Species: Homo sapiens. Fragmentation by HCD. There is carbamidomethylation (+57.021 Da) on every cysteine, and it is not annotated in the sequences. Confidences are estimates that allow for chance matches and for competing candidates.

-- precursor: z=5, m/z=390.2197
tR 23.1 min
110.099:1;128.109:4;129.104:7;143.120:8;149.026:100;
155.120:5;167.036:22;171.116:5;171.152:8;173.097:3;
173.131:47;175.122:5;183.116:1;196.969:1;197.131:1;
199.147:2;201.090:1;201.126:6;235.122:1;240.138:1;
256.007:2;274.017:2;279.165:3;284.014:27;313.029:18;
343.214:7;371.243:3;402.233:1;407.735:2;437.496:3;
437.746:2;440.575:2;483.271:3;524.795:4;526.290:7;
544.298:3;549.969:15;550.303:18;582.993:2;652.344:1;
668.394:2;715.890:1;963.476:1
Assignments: {"173.131": "a2+", "175.122": "y1+", "183.116": "b2-H2O+", "201.126": "b2+", "343.214": "y6++", "371.243": "y3+", "402.233": "y10+++", "407.735": "y7++", "440.575": "y11+++", "483.271": "y12+++", "524.795": "y9++", "526.290": "y13+++", "549.969": "y14+++", "550.303": "y14+++ M+1", "582.993": "y15+++", "668.394": "y6-NH3+", "715.890": "y12-NH3++"}
Proposed sequence: TVVAEKDRPHEGTRPVR
Confidence in the match: high, 99%
Modifications: none | Monoisotopic mass: 1946.0446 Da | Precursor error: +9.0 ppm | Intensity explained: 35% | Cleavages seen: 11 of 16 | Protein match: Coronin-1A (CORO1A, P31146) | Position in protein: 209-225 | Species: Homo sapiens